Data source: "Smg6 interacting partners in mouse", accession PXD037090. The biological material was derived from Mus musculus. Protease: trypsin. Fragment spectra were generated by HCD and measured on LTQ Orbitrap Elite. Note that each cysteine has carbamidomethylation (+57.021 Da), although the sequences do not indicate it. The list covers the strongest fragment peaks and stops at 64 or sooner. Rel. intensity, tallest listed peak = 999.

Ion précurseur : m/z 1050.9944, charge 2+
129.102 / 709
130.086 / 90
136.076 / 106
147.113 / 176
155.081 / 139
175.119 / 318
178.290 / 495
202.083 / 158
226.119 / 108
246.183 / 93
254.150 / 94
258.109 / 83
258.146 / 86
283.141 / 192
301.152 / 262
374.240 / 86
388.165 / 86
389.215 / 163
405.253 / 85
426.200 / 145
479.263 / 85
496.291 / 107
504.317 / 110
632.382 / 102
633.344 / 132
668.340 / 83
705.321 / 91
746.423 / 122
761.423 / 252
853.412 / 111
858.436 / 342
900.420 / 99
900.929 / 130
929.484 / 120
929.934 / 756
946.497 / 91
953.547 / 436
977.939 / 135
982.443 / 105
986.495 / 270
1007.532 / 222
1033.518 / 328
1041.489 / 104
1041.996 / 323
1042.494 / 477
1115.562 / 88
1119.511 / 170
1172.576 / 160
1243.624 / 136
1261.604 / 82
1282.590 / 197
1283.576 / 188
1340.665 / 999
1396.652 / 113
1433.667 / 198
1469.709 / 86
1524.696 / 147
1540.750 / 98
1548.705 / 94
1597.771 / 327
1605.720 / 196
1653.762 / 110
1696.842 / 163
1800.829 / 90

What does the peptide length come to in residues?
It has 20 residues.

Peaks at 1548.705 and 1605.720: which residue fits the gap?
Peak-to-peak difference 57.015; matches glycine (G), residue mass 57.021.

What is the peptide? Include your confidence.
KNPGVGN[+0.9840]GDDEAAELMQQVK - 0.98

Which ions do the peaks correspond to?
929.934: y18++; 129.102: y1-H2O+; 1042.494: parent-NH3++; 858.436: y7-NH3+; 1041.996: parent-H2O++; 1433.667: y13+; 1605.720: y15+; 147.113: y1+; 426.200: int(PGVGN[+0.9840]); 1243.624: y11-H2O+; 977.939: b19++; 633.344: y5+; 746.423: y6+; 929.484: y8-NH3+; 226.119: b2-NH3+; 496.291: b5+; 254.150: int(PGV); 1548.705: y14+; 246.183: y2+; 946.497: y8+; 130.086: y1-NH3+; 388.165: int(MQQ); 374.240: y3+; 479.263: b5-NH3+; 668.340: b7+; 1261.604: y11+

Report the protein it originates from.
Microtubule-associated protein RP/EB family member 1 (Mapre1, Q61166), residues 182 to 201.

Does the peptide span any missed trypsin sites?
The sequence shows 1: after K1.